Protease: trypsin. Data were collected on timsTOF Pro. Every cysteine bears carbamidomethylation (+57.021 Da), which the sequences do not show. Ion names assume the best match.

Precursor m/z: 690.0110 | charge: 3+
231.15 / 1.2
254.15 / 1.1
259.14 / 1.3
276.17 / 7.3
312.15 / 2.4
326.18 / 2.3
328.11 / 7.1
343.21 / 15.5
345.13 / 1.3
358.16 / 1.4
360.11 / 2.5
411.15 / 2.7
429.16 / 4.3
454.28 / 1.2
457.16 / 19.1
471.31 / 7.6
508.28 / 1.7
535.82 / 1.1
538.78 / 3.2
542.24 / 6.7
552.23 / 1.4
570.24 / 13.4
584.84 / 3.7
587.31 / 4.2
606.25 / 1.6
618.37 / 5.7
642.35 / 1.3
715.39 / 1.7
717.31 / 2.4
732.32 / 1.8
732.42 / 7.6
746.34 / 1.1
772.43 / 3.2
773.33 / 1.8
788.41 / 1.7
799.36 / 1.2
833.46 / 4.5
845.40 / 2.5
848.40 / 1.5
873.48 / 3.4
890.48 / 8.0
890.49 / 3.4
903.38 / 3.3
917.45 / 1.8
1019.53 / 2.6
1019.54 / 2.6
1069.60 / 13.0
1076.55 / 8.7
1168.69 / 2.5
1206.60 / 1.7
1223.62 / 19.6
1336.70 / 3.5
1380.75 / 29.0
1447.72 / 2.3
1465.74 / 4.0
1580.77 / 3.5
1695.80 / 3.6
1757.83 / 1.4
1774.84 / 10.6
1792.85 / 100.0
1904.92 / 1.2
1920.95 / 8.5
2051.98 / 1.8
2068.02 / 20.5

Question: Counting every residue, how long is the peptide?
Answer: Length: 18 residues.

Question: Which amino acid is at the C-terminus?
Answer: Arginine, written R.

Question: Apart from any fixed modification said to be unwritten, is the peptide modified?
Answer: No reportable modification.

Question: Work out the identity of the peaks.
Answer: y3 = 343.21; y4 = 471.31; y5 = 618.37; y6 = 732.42; y7 = 833.46; y8 = 890.48; y9 = 1019.53; y10 = 1076.55; y10++ = 538.78; y11 = 1223.62; y12 = 1336.70; y13 = 1465.74; y14 = 1580.77; y15 = 1695.80; y15++ = 848.40; y16 = 1792.85; y17 = 1920.95; b2 = 276.17; b6 = 732.32; b7 = 845.40; b14++ = 799.36; y3-NH3 = 326.18; y4-NH3 = 454.28; y6-NH3 = 715.39; y11-NH3 = 1206.60; y13-H2O = 1447.72; y16-H2O = 1774.84; b2-NH3 = 259.14; b13-NH3++ = 717.31; precursor = 2068.02; internal PDD = 328.11; internal DEI = 358.16; internal DDE = 360.11; internal PDDE = 457.16; internal PDDEI = 570.24

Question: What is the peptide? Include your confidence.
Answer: FKPDDEIFGEGTNFKPAR (very strong)

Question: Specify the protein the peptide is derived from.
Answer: DNA topoisomerase 4 subunit B (parE, O54479), residues 219 to 236.

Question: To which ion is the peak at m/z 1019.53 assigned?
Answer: The peak at m/z 1019.53 is the ion y9, which here means the last 9 residues (EGTNFKPAR), charge 1+.

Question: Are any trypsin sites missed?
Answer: No missed cleavages.